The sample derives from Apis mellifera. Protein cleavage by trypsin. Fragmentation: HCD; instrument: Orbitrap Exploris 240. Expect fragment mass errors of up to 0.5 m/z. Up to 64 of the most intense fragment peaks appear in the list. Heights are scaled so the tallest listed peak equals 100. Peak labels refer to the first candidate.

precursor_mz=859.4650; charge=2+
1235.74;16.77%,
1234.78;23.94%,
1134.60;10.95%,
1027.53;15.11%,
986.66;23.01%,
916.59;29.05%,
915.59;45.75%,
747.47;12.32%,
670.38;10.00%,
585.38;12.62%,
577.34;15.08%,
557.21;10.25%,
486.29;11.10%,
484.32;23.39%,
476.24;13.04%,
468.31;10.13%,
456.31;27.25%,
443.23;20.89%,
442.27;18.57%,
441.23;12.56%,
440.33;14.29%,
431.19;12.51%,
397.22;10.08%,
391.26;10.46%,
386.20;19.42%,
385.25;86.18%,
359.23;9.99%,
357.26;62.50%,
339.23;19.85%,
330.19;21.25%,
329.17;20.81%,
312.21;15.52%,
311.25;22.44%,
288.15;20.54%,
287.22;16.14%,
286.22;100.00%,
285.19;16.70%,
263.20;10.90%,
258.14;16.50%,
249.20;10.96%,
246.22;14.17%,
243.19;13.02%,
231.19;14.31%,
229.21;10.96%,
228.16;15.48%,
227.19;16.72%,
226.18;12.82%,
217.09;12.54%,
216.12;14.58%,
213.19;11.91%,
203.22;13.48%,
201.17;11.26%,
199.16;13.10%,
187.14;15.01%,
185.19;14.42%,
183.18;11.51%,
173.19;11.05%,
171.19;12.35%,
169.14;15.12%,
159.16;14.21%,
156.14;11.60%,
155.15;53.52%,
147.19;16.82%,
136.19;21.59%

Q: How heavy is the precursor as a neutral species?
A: 1716.915 Da, from (m/z − 1.00728) × 2.

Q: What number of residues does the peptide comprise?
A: Number of residues: 17.

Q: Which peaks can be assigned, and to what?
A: 147.19 y(1) +K | 246.22 y(2) +V | 476.24 y(4) +TE | 577.34 y(5) +T | 747.47 y(7) +GL | 915.59 y(9) +PA | 986.66 y(10) +A | 1234.78 y(12) +TF | 155.15 b(2) +PG | 286.22 b(3) +M | 385.25 b(4) +V | 484.32 b(5) +V | 585.38 b(6) +T | 258.14 a(3) | 456.31 a(5) | 357.26 a(4) or y(3)-H2O | 386.20 b(4) isotope | 916.59 y(9) isotope | 1235.74 y(12) isotope

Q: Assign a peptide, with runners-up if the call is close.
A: {"PGMVVTFAPAGLTTEVK": "99%"}

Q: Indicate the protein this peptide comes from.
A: Elongation factor 1-alpha (544670, A0A7M7H3B9), residues 274 to 290 (other genes whose proteins hold it: 3).

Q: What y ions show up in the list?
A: y1, y2, y4, y5, y7, y9, y10 and y12.

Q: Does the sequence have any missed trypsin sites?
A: No site was missed.

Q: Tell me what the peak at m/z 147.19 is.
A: m/z 147.19, ion y(1), the last residue (K), charge 1+.